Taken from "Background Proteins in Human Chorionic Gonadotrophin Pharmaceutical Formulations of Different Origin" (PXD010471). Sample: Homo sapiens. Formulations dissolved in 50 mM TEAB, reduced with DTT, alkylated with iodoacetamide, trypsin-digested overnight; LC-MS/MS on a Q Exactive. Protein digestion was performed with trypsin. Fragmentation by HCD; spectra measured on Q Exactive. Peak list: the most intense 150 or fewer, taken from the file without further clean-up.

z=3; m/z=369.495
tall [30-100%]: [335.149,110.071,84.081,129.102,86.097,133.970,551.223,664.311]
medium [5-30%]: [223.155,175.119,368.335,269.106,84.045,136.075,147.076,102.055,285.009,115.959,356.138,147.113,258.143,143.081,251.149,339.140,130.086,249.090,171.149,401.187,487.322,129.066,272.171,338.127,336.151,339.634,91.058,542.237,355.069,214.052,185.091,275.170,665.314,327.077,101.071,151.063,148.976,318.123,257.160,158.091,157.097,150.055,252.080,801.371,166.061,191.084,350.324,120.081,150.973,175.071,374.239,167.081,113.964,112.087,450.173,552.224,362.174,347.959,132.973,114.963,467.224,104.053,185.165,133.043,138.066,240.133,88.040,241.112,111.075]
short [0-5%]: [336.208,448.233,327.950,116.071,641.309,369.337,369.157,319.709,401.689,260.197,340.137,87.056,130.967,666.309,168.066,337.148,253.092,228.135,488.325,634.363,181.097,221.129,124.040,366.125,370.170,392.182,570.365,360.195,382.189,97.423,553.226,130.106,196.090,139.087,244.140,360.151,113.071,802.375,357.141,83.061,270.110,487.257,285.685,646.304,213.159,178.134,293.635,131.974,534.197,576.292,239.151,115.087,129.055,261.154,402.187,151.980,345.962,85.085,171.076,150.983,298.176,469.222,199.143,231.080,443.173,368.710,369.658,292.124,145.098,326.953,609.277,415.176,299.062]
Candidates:
* SSMHITDC[Carbamidomethyl]R, probability 99%
Chemical formula: C42H71N15O16S2
Calculated mass: 1105.4645 Da
Protein: Ribonuclease pancreatic (RNASE1, P07998)
Organism: Homo sapiens
Neutral mass: 1105.463 Da
Cleavage: one end was not made by the enzyme
Residues whose order the peaks leave open: none
Identified fragments:
m/z 86.097: imm L/I
m/z 88.040: imm D
m/z 104.053: imm M
m/z 110.071: imm H
m/z 111.075: imm H 13C
m/z 112.087: imm R-NH3
m/z 133.043: imm C(cam)
m/z 147.076: a2
m/z 158.091: y1-NH3
m/z 175.071: b2
m/z 175.119: y1
m/z 318.123: y2-NH3
m/z 335.149: y2
m/z 336.151: y2 13C
m/z 338.127: int. SMH-H2O
m/z 356.138: int. SMH
m/z 357.141: int. SMH 13C
m/z 382.189: int. MHI
m/z 392.182: y6-H2O^2+
m/z 401.187: y6^2+
m/z 401.689: y6^2+ 13C
m/z 402.187: y6^2+ 13C2
m/z 415.176: a4
m/z 443.173: b4
m/z 450.173: y3
m/z 467.224: int. HITD
m/z 469.222: int. SMHI
m/z 534.197: y4-NH3
m/z 551.223: y4
m/z 552.224: y4 13C
m/z 553.226: y4 13C2
m/z 664.311: y5
m/z 665.314: y5 13C
m/z 801.371: y6
m/z 802.375: y6 13C